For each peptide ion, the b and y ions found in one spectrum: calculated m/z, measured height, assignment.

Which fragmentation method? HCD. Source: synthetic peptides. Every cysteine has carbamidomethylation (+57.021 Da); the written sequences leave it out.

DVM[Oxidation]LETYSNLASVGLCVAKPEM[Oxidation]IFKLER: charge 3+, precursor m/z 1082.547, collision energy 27
175.119 / 10.6 (y1)
215.103 / 14.2 (b2)
304.162 / 2.3 (y2)
362.138 / 100.0 (b3)
417.246 / 2.3 (y3)
475.222 / 23.4 (b4)
589.816 / 5.3 (y9²⁺)
604.265 / 20.6 (b5)
653.863 / 2.7 (y10²⁺)
705.312 / 13.3 (b6)
818.931 / 3.4 (y13²⁺)
903.984 / 10.1 (y15²⁺)
953.518 / 5.9 (y16²⁺)
955.408 / 3.3 (b8)
997.034 / 11.1 (y17²⁺)
1032.553 / 15.6 (y18²⁺)
1089.095 / 7.0 (y19²⁺)
1178.624 / 12.8 (y9)
1182.535 / 4.0 (b10)
1189.632 / 30.6 (y21²⁺)
1271.164 / 17.5 (y22²⁺)
1306.719 / 3.9 (y10)
1321.688 / 27.7 (y23²⁺)
1386.209 / 12.8 (y24²⁺)
1442.751 / 10.8 (y25²⁺)

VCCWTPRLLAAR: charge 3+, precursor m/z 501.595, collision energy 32
175.119 / 7.5 (y1)
246.156 / 0.5 (y2)
260.106 / 9.0 (b2)
317.193 / 1.6 (y3)
350.235 / 0.7 (y6²⁺)
398.761 / 11.7 (y7²⁺)
420.137 / 1.3 (b3)
430.277 / 1.3 (y4)
449.285 / 11.6 (y8²⁺)
542.325 / 28.2 (y9²⁺)
622.340 / 100.0 (y10²⁺)
702.355 / 89.4 (y11²⁺)
796.515 / 0.4 (y7)

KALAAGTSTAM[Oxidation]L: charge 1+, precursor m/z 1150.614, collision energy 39
200.139 / 32.7 (b2)
279.137 / 71.7 (y2)
313.223 / 58.9 (b3)
350.174 / 16.2 (y3)
384.261 / 100.0 (b4)
455.298 / 84.5 (b5)
512.319 / 32.5 (b6)
613.367 / 32.5 (b7)
700.399 / 15.6 (b8)
801.446 / 18.0 (b9)
872.484 / 16.0 (b10)

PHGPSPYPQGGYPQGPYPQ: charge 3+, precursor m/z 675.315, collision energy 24
147.076 / 31.4 (y1)
235.119 / 2.1 (b2)
244.129 / 100.0 (y2)
476.225 / 2.4 (b5)
481.230 / 2.0 (b9²⁺)
504.245 / 2.1 (y4)
538.251 / 3.0 (b11²⁺)
561.267 / 4.7 (y5)
619.783 / 5.6 (b12²⁺)
732.339 / 7.1 (b14²⁺)
736.341 / 16.3 (b7)
760.849 / 16.7 (b15²⁺)
786.378 / 9.7 (y7)
809.376 / 9.1 (b16²⁺)
890.908 / 40.6 (b17²⁺)
961.453 / 2.7 (b9)
1238.559 / 14.8 (b12)
1520.692 / 2.9 (b15)

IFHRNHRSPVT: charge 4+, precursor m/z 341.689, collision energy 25
120.066 / 97.7 (y1)
261.160 / 11.8 (b2)
321.179 / 7.2 (b7³⁺)
350.190 / 51.4 (b8³⁺)
368.532 / 80.7 (y9³⁺)
382.541 / 27.1 (b9³⁺)
417.555 / 10.5 (y10³⁺)
524.781 / 16.0 (b8²⁺)
552.294 / 100.0 (y9²⁺)

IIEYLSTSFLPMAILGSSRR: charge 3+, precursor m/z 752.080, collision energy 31
175.119 / 2.8 (y1)
227.175 / 35.2 (b2)
356.218 / 25.0 (b3)
519.281 / 14.1 (b4)
544.306 / 6.8 (y10²⁺)
562.306 / 0.9 (y5)
600.848 / 4.4 (y11²⁺)
632.365 / 2.2 (b5)
674.382 / 11.4 (y12²⁺)
675.390 / 4.2 (y6)
717.898 / 18.7 (y13²⁺)
719.397 / 1.2 (b6)
768.422 / 30.5 (y14²⁺)
811.938 / 100.0 (y15²⁺)
820.445 / 1.0 (b7)
868.480 / 53.1 (y16²⁺)
907.477 / 0.9 (b8)
950.011 / 46.3 (y17²⁺)
1014.533 / 76.0 (y18²⁺)
1071.075 / 4.2 (y19²⁺)
1087.604 / 3.5 (y10)

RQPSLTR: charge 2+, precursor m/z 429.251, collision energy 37
175.119 / 100.0 (y1)
276.167 / 11.2 (y2)
285.167 / 13.5 (b2)
469.252 / 12.4 (b4)
476.283 / 7.2 (y4)
573.336 / 39.8 (y5)
582.336 / 19.0 (b5)
701.394 / 14.2 (y6)

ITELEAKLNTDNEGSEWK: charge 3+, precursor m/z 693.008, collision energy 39
147.113 / 38.6 (y1)
215.139 / 100.0 (b2)
333.192 / 75.4 (y2)
344.182 / 32.4 (b3)
425.190 / 4.9 (y7²⁺)
462.235 / 11.3 (y3)
549.267 / 18.4 (y4)
586.308 / 4.1 (b5)
606.288 / 44.9 (y5)
710.839 / 4.6 (y12²⁺)
735.331 / 21.2 (y6)
746.357 / 5.1 (y13²⁺)
849.374 / 24.7 (y7)
964.401 / 10.5 (y8)
1065.448 / 14.5 (y9)
1179.491 / 26.4 (y10)
1292.575 / 26.8 (y11)
1420.670 / 7.0 (y12)

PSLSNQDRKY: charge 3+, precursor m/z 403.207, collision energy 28
182.081 / 9.6 (y1)
185.092 / 10.4 (b2)
233.642 / 11.0 (y3²⁺)
291.156 / 0.4 (y4²⁺)
298.176 / 3.6 (b3)
310.176 / 2.1 (y2)
355.185 / 2.1 (y5²⁺)
385.208 / 3.9 (b4)
412.206 / 7.0 (y6²⁺)
449.723 / 0.7 (b8²⁺)
455.723 / 36.8 (y7²⁺)
466.277 / 9.7 (y3)
499.251 / 1.4 (b5)
512.265 / 32.3 (y8²⁺)
513.770 / 3.7 (b9²⁺)
555.781 / 100.0 (y9²⁺)
581.304 / 14.1 (y4)
709.363 / 7.9 (y5)
742.337 / 2.2 (b7)
823.406 / 8.4 (y6)
910.438 / 27.4 (y7)

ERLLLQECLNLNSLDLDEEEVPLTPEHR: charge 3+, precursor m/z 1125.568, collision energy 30
175.119 / 12.6 (y1)
312.178 / 11.0 (y2)
425.233 / 7.7 (y7²⁺)
512.319 / 5.0 (b4)
538.273 / 32.9 (y4)
539.288 / 5.0 (y9²⁺)
625.403 / 10.6 (b5)
639.321 / 12.1 (y5)
691.877 / 4.6 (b11²⁺)
753.462 / 7.6 (b6)
792.414 / 5.2 (b13²⁺)
849.458 / 100.0 (y7)
882.504 / 5.8 (b7)
948.526 / 15.9 (y8)
1042.535 / 6.3 (b8)
1077.569 / 12.5 (y9)
1155.619 / 7.8 (b9)
1206.611 / 6.5 (y10)
1269.662 / 12.4 (b10)
1335.654 / 6.3 (y11)
1382.746 / 9.3 (b11)
1450.681 / 8.2 (y12)
1496.789 / 8.7 (b12)
1563.765 / 5.8 (y13)
1678.792 / 4.6 (y14)
1791.876 / 4.5 (y15)

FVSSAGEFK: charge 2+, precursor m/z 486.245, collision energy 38
147.113 / 28.5 (y1)
247.144 / 23.2 (b2)
276.145 / 2.3 (y5²⁺)
294.181 / 87.5 (y2)
334.176 / 2.3 (b3)
423.224 / 7.1 (y3)
480.245 / 29.8 (y4)
551.282 / 25.0 (y5)
638.314 / 17.4 (y6)
678.309 / 1.3 (b7)
725.346 / 100.0 (y7)
824.415 / 12.4 (y8)

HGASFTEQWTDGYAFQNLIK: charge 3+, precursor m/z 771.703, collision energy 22
147.113 / 26.8 (y1)
260.197 / 11.6 (y2)
353.157 / 2.8 (b4)
429.691 / 5.4 (b8²⁺)
487.324 / 18.0 (y4)
498.779 / 6.0 (y8²⁺)
500.225 / 15.2 (b5)
522.730 / 28.2 (b9²⁺)
573.254 / 33.9 (b10²⁺)
601.273 / 11.5 (b6)
615.382 / 24.3 (y5)
635.327 / 14.2 (y11²⁺)
659.278 / 33.5 (b12²⁺)
728.367 / 60.9 (y12²⁺)
730.315 / 25.6 (b7)
740.810 / 22.6 (b13²⁺)
762.451 / 76.2 (y6)
776.329 / 36.7 (b14²⁺)
833.488 / 84.4 (y7)
858.374 / 100.0 (b8)
970.914 / 11.0 (b17²⁺)
996.551 / 24.4 (y8)
1027.456 / 31.9 (b18²⁺)
1044.453 / 37.4 (b9)
1053.573 / 35.4 (y9)
1083.998 / 11.1 (b19²⁺)
1145.501 / 15.6 (b10)
1168.600 / 45.6 (y10)
1269.647 / 35.0 (y11)
1317.549 / 20.2 (b12)